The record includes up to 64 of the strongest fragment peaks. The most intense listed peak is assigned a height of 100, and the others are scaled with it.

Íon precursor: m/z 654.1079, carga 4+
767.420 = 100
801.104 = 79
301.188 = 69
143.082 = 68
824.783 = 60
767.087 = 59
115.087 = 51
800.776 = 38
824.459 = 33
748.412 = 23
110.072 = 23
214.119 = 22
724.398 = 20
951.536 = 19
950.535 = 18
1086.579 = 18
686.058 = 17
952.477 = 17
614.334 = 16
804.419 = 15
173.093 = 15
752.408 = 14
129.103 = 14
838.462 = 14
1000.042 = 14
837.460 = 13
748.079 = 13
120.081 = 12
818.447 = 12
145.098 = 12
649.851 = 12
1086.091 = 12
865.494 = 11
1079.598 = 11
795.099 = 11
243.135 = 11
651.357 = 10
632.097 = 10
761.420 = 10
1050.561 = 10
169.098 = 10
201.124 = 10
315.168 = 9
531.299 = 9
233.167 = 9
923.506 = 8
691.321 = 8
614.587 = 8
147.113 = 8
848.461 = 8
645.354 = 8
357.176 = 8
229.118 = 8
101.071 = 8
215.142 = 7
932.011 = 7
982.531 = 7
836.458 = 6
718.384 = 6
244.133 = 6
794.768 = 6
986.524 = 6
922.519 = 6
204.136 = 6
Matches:
1. AAATGADGVGLLRAE[Methyl]HMILGTGVHPGK - 20%
2. AAATGADGVGLLR[Methyl]AEHMILGTGVHPGK - 15%
Neutral mass: 2612.402 Da
Assigned peaks (best match): 110.072: immonium H; 115.087: a2; 129.103: y1-H2O; 143.082: b2; 145.098: int(AT-CO); 147.113: y1; 173.093: int(AT); 204.136: y2; 214.119: b3; 301.188: y3; 315.168: b4; 649.851: precursor-NH3(4+); 686.058: y20(3+); 724.398: y21(3+); 748.079: y22(3+); 748.412: y22(3+) M+1; 752.408: y8; 767.087: y23(3+); 767.420: y23(3+) M+1; 800.776: y24(3+); 801.104: y24(3+) M+1; 848.461: y9-NH3; 865.494: y9; 950.535: y18(2+); 1086.091: y21(2+)

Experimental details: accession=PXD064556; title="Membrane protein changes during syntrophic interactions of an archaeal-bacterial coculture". Species in the dataset: Nitratidesulfovibrio vulgaris str. Hildenborough and Methanococcus maripaludis S2. Recorded for this sample: material: whole cells; medium: CCMA medium, anaerobic, 37 °C; time: stationary phase. Proteins were subjected to digestion with trypsin. The peptide ions were fragmented by HCD; the mass spectrometer was Orbitrap Exploris 480.